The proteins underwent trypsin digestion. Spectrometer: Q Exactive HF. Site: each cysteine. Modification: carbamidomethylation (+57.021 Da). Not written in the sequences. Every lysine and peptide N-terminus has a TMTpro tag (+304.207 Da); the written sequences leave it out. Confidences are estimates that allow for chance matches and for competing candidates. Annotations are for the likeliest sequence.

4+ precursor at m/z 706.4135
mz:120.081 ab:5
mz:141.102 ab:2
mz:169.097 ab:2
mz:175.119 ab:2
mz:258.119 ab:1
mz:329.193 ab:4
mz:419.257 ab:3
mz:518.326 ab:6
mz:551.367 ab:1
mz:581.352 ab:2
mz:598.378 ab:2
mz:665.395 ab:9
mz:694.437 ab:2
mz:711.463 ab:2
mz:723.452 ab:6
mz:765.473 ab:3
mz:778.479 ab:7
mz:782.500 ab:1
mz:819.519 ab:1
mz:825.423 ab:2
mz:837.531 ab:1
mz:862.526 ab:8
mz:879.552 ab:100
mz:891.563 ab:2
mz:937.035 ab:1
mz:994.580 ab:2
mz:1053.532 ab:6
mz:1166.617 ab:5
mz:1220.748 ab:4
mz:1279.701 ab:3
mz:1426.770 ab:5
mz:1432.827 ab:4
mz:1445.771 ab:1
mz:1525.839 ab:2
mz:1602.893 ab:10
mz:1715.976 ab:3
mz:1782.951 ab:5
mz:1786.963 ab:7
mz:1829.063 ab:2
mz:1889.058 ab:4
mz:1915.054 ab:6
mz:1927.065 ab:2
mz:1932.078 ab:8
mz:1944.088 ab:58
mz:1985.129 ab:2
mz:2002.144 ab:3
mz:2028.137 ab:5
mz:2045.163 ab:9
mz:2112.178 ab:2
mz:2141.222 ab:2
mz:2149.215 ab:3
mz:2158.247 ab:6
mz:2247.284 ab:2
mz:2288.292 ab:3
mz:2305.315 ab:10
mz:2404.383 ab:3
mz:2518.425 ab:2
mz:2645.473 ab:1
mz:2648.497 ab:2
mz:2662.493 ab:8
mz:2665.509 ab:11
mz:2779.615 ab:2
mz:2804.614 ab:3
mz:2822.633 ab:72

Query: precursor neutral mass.
The value is 2821.625 Da, the product of (m/z − 1.00728) and 4.

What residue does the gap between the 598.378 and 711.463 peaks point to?
They sit 113.085 apart, and that matches leucine or isoleucine (L/I) (residue mass 113.084).

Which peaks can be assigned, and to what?
m/z 120.081: immonium F
m/z 141.102: internal PA-CO
m/z 169.097: internal PA
m/z 175.119: y1
m/z 329.193: y3
m/z 419.257: b1
m/z 518.326: b2
m/z 551.367: internal PAILR
m/z 581.352: y5-NH3
m/z 598.378: y5
m/z 665.395: b3
m/z 694.437: y6-NH3
m/z 711.463: y6
m/z 765.473: y7-NH3
m/z 778.479: b4
m/z 782.500: y7
m/z 862.526: y8-NH3
m/z 879.552: y8
m/z 891.563: b5
m/z 994.580: y9
m/z 1220.748: y11
m/z 1432.827: y13
m/z 1602.893: b12
m/z 1715.976: b13
m/z 1829.063: b14
m/z 1915.054: y18-NH3
m/z 1927.065: b15-NH3
m/z 1932.078: y18
m/z 1944.088: b15
m/z 2028.137: y19-NH3
m/z 2045.163: y19
m/z 2112.178: b17
m/z 2141.222: y20-NH3
m/z 2158.247: y20
m/z 2288.292: y21-NH3
m/z 2305.315: y21
m/z 2404.383: y22
m/z 2822.633: precursor

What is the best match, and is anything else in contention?
NVFIIGATNRPDIIDPAILRPGR, very strong

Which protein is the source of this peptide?
Transitional endoplasmic reticulum ATPase (Vcp, P46462), residues 616 to 638.

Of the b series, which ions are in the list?
b1, b2, b3, b4, b5, b12, b13, b14, b15 and b17.